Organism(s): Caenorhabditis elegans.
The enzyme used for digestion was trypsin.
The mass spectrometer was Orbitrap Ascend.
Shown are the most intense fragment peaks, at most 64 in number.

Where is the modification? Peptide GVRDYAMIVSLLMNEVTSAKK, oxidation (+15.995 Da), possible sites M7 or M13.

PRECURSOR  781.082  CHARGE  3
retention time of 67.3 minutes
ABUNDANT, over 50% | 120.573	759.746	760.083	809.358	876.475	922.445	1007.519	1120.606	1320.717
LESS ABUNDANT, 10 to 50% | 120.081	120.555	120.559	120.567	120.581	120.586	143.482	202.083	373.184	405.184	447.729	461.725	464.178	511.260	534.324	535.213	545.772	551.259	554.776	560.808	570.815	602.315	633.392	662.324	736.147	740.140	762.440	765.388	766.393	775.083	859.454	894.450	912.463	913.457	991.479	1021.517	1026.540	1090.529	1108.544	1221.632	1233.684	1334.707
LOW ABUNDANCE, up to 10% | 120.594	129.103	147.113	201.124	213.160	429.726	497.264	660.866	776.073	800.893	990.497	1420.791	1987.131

The signal assigned to y9 at 1007.519, y10 at 1120.606 and y12 at 1320.717 is compatible with M7 and not with M13. Site = M7; peptide = GVRDYAM(ox)IVSLLMNEVTSAKK.

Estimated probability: 99%
Fragment matches: 129.103 (a2) | 147.113 (y1) | 201.124 (internal SL) | 213.160 (internal IV) | 405.184 (b7^2+) | 461.725 (b8^2+) | 511.260 (b9^2+) | 534.324 (y5) | 545.772 (b10-H2O^2+) | 554.776 (b10^2+) | 560.808 (y10^2+) | 602.315 (b11-H2O^2+) | 633.392 (y6) | 660.866 (y12^2+) | 662.324 (b6) | 759.746 (precursor-CH4SO^3+) | 760.083 (precursor-CH4SO^3+ 13C) | 762.440 (y7) | 775.083 (precursor-H2O^3+) | 809.358 (b7) | 859.454 (y8-NH3) | 876.475 (y8) | 894.450 (a8) | 922.445 (b8) | 990.497 (y9-NH3) | 1007.519 (y9) | 1021.517 (b9) | 1090.529 (b10-H2O) | 1108.544 (b10) | 1120.606 (y10) | 1221.632 (b11) | 1233.684 (y11) | 1320.717 (y12) | 1334.707 (b12)